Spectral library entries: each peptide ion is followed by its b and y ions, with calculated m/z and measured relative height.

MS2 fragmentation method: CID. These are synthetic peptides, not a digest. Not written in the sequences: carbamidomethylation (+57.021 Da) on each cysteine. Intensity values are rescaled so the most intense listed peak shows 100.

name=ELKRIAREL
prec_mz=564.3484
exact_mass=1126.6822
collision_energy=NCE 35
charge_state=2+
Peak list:
243.134 (10) "b2" / 417.246 (7) "y3" / 434.280 (34) "b7++" / 443.285 (31) "y7++" / 488.283 (17) "y4" / 498.801 (100) "b8++" / 499.827 (86) "y8++" / 527.330 (3) "b4" / 601.367 (10) "y5" / 867.552 (7) "b7"

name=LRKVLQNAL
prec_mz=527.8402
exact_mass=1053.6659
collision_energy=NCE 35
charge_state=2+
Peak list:
203.139 (3) "y2" / 270.192 (12) "b2" / 317.182 (7) "y3" / 369.753 (15) "b6++" / 398.287 (14) "b3" / 426.774 (27) "b7++" / 445.241 (37) "y4" / 462.293 (100) "b8++" / 471.298 (39) "y8++" / 497.356 (27) "b4"
558.325 (6) "y5" / 610.440 (29) "b5" / 657.393 (1) "y6" / 738.498 (48) "b6" / 785.488 (9) "y7" / 852.541 (5) "b7" / 923.578 (1) "b8"

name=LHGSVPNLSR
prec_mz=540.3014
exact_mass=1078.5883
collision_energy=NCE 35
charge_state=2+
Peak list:
251.150 (40) "b2" / 308.172 (6) "b3" / 395.204 (2) "b4" / 483.759 (48) "y9++" / 489.278 (8) "y4" / 494.272 (17) "b5" / 586.331 (33) "y5" / 685.399 (6) "y6" / 772.431 (10) "y7" / 829.453 (100) "y8"

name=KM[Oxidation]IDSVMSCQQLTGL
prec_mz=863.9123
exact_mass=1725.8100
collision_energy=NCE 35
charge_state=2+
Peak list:
276.138 (3) "b2" / 290.171 (8) "y3" / 389.222 (8) "b3" / 403.255 (11) "y4" / 411.198 (2) "b7++" / 454.714 (12) "b8++" / 504.249 (19) "b4" / 531.314 (8) "y5" / 534.730 (4) "b9++" / 591.281 (8) "b5"
598.759 (2) "b10++" / 659.372 (14) "y6" / 662.788 (16) "b11++" / 690.349 (61) "b6" / 719.330 (33) "b12++" / 769.854 (60) "b13++" / 798.365 (100) "b14++" / 819.403 (28) "y7" / 821.390 (86) "b7" / 906.435 (36) "y8"
908.422 (29) "b8" / 1037.475 (43) "y9" / 1068.452 (19) "b9" / 1136.544 (7) "y10" / 1196.511 (24) "b10" / 1223.576 (9) "y11" / 1324.569 (22) "b11" / 1338.603 (6) "y12" / 1437.653 (31) "b12" / 1451.687 (5) "y13"
1598.722 (2) "y14"

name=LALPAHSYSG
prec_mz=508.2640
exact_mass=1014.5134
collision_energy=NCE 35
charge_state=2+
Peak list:
163.071 (3) "y2" / 185.128 (19) "b2" / 298.213 (18) "b3" / 359.661 (4) "y7++" / 395.265 (2) "b4" / 413.167 (5) "y4" / 416.203 (37) "y8++" / 427.232 (4) "b8++" / 451.722 (2) "y9++" / 466.302 (2) "b5"
470.748 (25) "b9++" / 550.226 (2) "y5" / 603.361 (3) "b6" / 621.263 (2) "y6" / 690.393 (1) "b7" / 718.315 (100) "y7" / 831.400 (30) "y8" / 853.457 (14) "b8" / 902.437 (4) "y9"

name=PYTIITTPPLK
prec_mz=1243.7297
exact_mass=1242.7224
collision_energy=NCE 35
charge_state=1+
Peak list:
357.250 (3) "y3" / 362.171 (2) "b3" / 454.302 (100) "y4" / 475.255 (7) "b4" / 555.350 (19) "y5" / 588.339 (13) "b5" / 656.398 (21) "y6" / 689.387 (6) "b6" / 769.482 (12) "y7" / 790.435 (9) "b7"
882.566 (5) "y8" / 887.487 (3) "b8" / 983.614 (7) "y9" / 984.540 (2) "b9" / 1097.624 (7) "b10" / 1146.677 (2) "y10"

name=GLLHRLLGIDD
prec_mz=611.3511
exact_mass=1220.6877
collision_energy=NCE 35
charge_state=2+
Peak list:
249.072 (27) "y2" / 284.197 (5) "b3" / 289.182 (1) "b5++" / 345.724 (4) "b6++" / 362.156 (3) "y3" / 401.227 (6) "y7++" / 402.266 (23) "b7++" / 419.177 (16) "y4" / 421.256 (11) "b4" / 430.777 (44) "b8++"
469.756 (24) "y8++" / 487.319 (91) "b9++" / 526.298 (43) "y9++" / 532.261 (19) "y5" / 544.832 (96) "b10++" / 577.357 (15) "b5" / 582.840 (4) "y10++" / 645.345 (7) "y6" / 690.441 (22) "b6" / 801.446 (30) "y7"
803.525 (100) "b7" / 860.547 (18) "b8" / 938.505 (26) "y8" / 973.631 (13) "b9" / 1051.589 (5) "y9"

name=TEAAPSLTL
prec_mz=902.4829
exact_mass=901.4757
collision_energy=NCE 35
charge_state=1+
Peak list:
302.135 (1) "b3" / 373.172 (1) "b4" / 470.225 (2) "b5" / 530.318 (100) "y5" / 557.257 (2) "b6" / 601.356 (19) "y6" / 670.341 (34) "b7" / 672.393 (12) "y7" / 771.388 (33) "b8"

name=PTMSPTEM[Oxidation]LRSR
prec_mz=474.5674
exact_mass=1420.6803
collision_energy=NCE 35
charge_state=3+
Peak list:
175.119 (2) "y1" / 199.108 (10) "b2" / 330.148 (2) "b3" / 339.689 (3) "y5++" / 417.180 (5) "b4" / 418.252 (1) "y3" / 454.735 (4) "y7++" / 503.261 (14) "y8++" / 546.777 (22) "y9++" / 580.776 (18) "b10++"
612.297 (100) "y10++" / 662.821 (49) "y11++" / 678.372 (3) "y5"